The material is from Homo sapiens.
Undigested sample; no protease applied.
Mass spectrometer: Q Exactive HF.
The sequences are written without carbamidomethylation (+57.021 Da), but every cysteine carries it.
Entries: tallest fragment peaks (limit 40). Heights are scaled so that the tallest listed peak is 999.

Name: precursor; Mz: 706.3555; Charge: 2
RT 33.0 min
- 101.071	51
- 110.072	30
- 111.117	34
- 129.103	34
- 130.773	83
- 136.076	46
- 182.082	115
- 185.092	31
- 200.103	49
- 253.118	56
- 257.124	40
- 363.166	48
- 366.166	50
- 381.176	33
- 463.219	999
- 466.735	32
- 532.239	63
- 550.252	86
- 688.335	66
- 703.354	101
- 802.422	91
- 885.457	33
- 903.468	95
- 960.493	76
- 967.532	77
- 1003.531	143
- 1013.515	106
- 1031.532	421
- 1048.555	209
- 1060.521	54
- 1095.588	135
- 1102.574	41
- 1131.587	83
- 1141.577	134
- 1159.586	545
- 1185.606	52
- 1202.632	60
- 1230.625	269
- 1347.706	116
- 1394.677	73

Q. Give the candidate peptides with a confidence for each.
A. RKM[+15.9949]VGDVTGAQAY (almost certain, 99%)

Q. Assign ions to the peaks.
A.
| m/z | ion |
|---|---|
| 182.082 | y1 |
| 253.118 | y2 |
| 381.176 | y3 |
| 703.354 | b6 |
| 802.422 | b7 |
| 903.468 | b8 |
| 960.493 | b9 |
| 1031.532 | b10 |
| 1159.586 | b11 |
| 1230.625 | b12 |
| 363.166 | y3-H2O |
| 885.457 | b8-H2O |
| 967.532 | b10-CH4SO |
| 1013.515 | b10-H2O |
| 1095.588 | b11-CH4SO |
| 1141.577 | b11-H2O |
| 1003.531 | a10 |
| 1131.587 | a11 |
| 1202.632 | a12 |
| 200.103 | AQ internal |
| 257.124 | GAQ internal |
| 101.071 | imm Q |
| 136.076 | imm Y |